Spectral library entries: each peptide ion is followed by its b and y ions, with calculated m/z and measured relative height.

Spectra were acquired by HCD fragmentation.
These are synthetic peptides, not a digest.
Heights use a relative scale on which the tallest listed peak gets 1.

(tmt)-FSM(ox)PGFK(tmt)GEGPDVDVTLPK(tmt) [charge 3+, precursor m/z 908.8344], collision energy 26
377.239 [0.12] "b1"
464.271 [0.05] "b2"
473.328 [1.00] "y2"
586.413 [0.14] "y3"
611.306 [0.16] "b3"
635.357 [0.13] "b7 2+"
663.868 [0.05] "b8 2+"
687.460 [0.19] "y4"
728.389 [0.46] "b9 2+"
756.900 [0.11] "b10 2+"
786.529 [0.41] "y5"
862.940 [0.85] "b12 2+"
901.556 [0.14] "y6"
907.027 [0.08] "y13 2+"
912.449 [0.19] "b6"
969.987 [0.44] "b14 2+"
1000.624 [0.35] "y7"
1019.521 [0.12] "b15 2+"
1057.599 [0.22] "y16 2+"
1070.045 [0.10] "b16 2+"
1126.587 [0.24] "b17 2+"
1174.632 [0.05] "y18 2+"
1175.114 [0.05] "b18 2+"
1269.725 [0.11] "y10"

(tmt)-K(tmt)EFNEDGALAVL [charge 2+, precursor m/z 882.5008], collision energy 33
231.170 [0.06] "y2"
587.428 [0.02] "b1"
611.329 [0.38] "b6 2+"
639.840 [0.23] "b7 2+"
675.359 [1.00] "b8 2+"
716.471 [0.01] "b2"
731.901 [0.94] "b9 2+"
767.419 [0.96] "b10 2+"
816.953 [0.16] "b11 2+"
1106.625 [0.01] "b5"
1221.652 [0.02] "b6"
1278.673 [0.01] "b7"
1349.710 [0.04] "b8"
1462.794 [0.02] "b9"
1533.831 [0.01] "b10"

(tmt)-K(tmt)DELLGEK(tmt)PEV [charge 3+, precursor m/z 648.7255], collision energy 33
247.129 [0.02] "y2"
294.218 [0.06] "b1 2+"
344.182 [0.34] "y3"
351.223 [0.09] "y4 2+"
351.731 [1.00] "b2 2+"
416.252 [0.69] "b3 2+"
472.794 [0.54] "b4 2+"
500.797 [0.02] "y7 2+"
529.337 [0.59] "b5 2+"
557.339 [0.02] "y8 2+"
557.847 [0.16] "b6 2+"
587.428 [0.02] "b1"
622.369 [0.31] "b7 2+"
701.440 [0.18] "y4"
702.455 [0.09] "b2"
800.997 [0.20] "b8 2+"
830.482 [0.04] "y5"
831.498 [0.05] "b3"
887.504 [0.29] "y6"
944.582 [0.04] "b4"
1000.588 [0.11] "y7"
1057.666 [0.02] "b5"
1113.672 [0.05] "y8"
1114.687 [0.05] "b6"
1242.714 [0.09] "y9"
1243.730 [0.08] "b7"
1357.741 [0.01] "y10"

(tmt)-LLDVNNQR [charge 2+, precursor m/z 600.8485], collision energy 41
175.119 [0.51] "y1"
303.178 [0.09] "y2"
343.254 [0.38] "b1"
417.220 [0.06] "y3"
456.338 [0.18] "b2"
531.263 [0.07] "y4"
571.365 [1.00] "b3"
630.332 [0.74] "y5"
670.434 [0.19] "b4"
745.359 [0.13] "y6"
784.477 [0.19] "b5"
858.443 [0.19] "y7"
898.520 [0.09] "b6"

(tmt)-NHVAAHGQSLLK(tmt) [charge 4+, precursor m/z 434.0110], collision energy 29
241.140 [0.12] "b2 2+"
245.184 [0.06] "y2 2+"
287.163 [0.03] "b6 3+"
290.674 [0.08] "b3 2+"
306.170 [0.03] "b7 3+"
326.192 [0.03] "b4 2+"
344.213 [0.07] "b1"
348.856 [0.24] "b8 3+"
361.711 [0.03] "b5 2+"
376.276 [0.92] "y1"
377.867 [0.34] "b9 3+"
415.561 [0.01] "b10 3+"
430.240 [0.12] "b6 2+"
458.751 [0.18] "b7 2+"
481.272 [0.31] "b2"
489.360 [1.00] "y2"
506.311 [0.07] "y7 2+"
522.780 [0.22] "b8 2+"
541.830 [0.02] "y8 2+"
566.296 [0.40] "b9 2+"
577.348 [0.12] "y9 2+"
580.340 [0.03] "b3"
602.444 [0.10] "y3"
622.839 [0.06] "b10 2+"
626.882 [0.02] "y10 2+"
651.378 [0.05] "b4"
689.476 [0.13] "y4"
722.415 [0.08] "b5"
817.534 [0.01] "y5"
874.556 [0.03] "y6"

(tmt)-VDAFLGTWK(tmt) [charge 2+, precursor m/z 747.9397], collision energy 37
329.239 [0.34] "b1"
376.276 [0.48] "y1"
444.266 [1.00] "b2"
515.303 [0.48] "b3"
562.355 [0.36] "y2"
662.371 [0.62] "b4"
663.403 [0.24] "y3"
720.424 [0.63] "y4"
775.455 [0.36] "b5"
832.477 [0.23] "b6"
833.508 [0.40] "y5"
933.524 [0.22] "b7"
980.577 [0.21] "y6"
1051.614 [0.36] "y7"
1119.604 [0.07] "b8"
1166.641 [0.30] "y8"